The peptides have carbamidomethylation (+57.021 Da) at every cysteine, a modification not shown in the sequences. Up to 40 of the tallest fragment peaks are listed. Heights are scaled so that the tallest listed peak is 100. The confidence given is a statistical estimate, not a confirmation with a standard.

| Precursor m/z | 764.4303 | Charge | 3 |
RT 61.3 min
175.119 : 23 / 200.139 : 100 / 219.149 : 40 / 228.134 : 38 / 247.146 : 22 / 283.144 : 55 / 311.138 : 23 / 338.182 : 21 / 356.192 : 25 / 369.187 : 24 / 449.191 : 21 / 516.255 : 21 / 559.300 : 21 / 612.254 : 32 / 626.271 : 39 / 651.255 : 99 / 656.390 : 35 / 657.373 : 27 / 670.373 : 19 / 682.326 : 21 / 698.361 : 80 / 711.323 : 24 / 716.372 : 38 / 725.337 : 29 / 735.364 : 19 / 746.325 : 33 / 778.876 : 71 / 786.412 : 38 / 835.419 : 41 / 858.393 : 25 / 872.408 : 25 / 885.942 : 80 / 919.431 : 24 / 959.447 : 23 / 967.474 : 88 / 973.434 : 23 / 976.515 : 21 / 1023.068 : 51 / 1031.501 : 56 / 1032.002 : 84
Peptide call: VFTTDGGVKFIVLKEGTGPVAR (prob. 0.60)
Precursor neutral mass: 2290.269 Da
Assignments:
y1	175.119
a2	219.149
b2	247.146
y7	657.373
y8	786.412
y20^2	1023.068

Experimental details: The sample was obtained from Ectocarpus siliculosus. Conditions of this sample: strain: Ec32; material: histones from isolated nuclei; extract: acid-extracted histones, SDS-PAGE gel band, protease digest. Proteolysis was carried out with trypsin. Mass spectrometer Q Exactive HF-X, fragmentation HCD.